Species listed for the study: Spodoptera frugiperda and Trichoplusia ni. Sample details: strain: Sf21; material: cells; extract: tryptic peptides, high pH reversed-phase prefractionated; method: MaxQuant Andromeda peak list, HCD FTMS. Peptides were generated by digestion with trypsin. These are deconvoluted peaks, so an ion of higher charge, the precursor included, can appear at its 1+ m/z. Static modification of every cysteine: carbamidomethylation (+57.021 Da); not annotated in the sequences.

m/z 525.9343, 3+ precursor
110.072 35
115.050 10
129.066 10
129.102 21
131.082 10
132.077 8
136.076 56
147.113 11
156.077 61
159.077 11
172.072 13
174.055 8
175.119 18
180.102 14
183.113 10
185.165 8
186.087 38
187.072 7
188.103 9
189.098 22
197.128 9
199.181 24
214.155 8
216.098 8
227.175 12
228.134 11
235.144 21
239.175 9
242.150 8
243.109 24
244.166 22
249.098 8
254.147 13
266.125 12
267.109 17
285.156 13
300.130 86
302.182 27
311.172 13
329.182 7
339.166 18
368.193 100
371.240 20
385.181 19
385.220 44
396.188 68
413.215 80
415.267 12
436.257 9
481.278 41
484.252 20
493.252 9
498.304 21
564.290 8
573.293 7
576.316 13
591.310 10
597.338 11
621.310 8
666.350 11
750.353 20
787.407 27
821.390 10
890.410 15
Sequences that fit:
1. VQHGAAGEASALVTQH (confidence 0.99)
Molecular formula: C66H106N22O23
Precursor error: +0.6 ppm
Matched intensity: 19%
Bonds covered: 10 of 15
Neutral mass: 1574.781 Da
Termini: one end was not made by the enzyme
Order taken from the database: V1-Q2, H3-A5, S10-A11, T14-Q15
Matched peaks:
y1: 156.077
H immonium: 110.072
b8: 750.353
y4: 484.252
y3: 385.181
y2-NH3: 267.109
b10-H2O: 890.410
y2-H2O: 266.125
b2: 228.134
y5: 597.338
b9: 821.390
b5: 493.252
b6: 564.290
b7: 621.310